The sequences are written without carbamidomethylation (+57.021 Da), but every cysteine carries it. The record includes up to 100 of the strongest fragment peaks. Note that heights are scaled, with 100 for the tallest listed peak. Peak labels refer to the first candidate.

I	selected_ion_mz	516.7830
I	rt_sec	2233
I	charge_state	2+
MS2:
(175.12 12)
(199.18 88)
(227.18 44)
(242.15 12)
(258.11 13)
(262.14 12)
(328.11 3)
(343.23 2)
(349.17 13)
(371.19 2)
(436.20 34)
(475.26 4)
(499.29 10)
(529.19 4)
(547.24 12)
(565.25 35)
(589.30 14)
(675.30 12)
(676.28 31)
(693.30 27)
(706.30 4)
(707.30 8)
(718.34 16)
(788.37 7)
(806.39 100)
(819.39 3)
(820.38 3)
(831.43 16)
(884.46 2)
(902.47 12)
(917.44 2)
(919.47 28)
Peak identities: 806.39 -> y7+, 199.18 -> a2+, 227.18 -> b2+, 565.25 -> y5+, 436.20 -> y4+, 676.28 -> y6-NH3+, 919.47 -> y8+, 693.30 -> y6+, 349.17 -> y3+, 258.11 -> internal QE, 242.15 -> internal LQ, 262.14 -> y2+, 675.30 -> y6-H2O+, 788.37 -> y7-H2O+, 371.19 -> internal LQE
First choice: ILLQESSDK, probability 0.99
Modified residues: none; Chemical formula: C44H77N11O17; Intensity explained: 78%; Backbone bonds with an ion: 7 of 8; Organism: Salmo salar; Measured neutral mass: 1031.551 Da

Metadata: Species: Salmo salar. The sample: material: blood plasma. Digested with trypsin. Data were collected on Q Exactive.